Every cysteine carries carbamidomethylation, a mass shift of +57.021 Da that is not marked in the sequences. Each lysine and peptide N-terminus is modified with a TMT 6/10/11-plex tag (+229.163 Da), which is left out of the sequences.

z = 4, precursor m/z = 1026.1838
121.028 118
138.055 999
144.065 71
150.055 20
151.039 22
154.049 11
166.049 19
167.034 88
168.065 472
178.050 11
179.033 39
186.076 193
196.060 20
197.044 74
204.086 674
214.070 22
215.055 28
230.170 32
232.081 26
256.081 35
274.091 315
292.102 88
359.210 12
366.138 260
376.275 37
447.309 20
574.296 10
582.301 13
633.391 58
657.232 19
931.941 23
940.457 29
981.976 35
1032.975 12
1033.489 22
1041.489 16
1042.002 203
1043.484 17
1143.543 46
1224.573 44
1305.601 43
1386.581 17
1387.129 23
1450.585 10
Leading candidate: ENTGGNNSEDWAK plus an N-glycan near 2222 Da; its composition is open (confidence 90%)
Annotated peaks:
138.055,HexNAc fragment oxonium
144.065,HexNAc fragment oxonium
168.065,HexNAc-2H2O oxonium
186.076,HexNAc-H2O oxonium
204.086,HexNAc oxonium
230.170,cleaved tag
274.091,NeuAc-H2O oxonium
292.102,NeuAc oxonium
359.210,b1
366.138,HexHexNAc oxonium
376.275,y1
447.309,y2
574.296,b3
633.391,y3
657.232,HexHexNAcNeuAc oxonium
940.457,Y0++
1042.002,Y1++
1143.543,Y2++
1224.573,Y3++
1305.601,Y4++

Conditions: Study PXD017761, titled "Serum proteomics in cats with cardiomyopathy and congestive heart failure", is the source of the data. In terms of species, the sample is from Felis catus. Recorded for this sample: material: serum. Protease used: trypsin. Acquisition instrument: Q Exactive.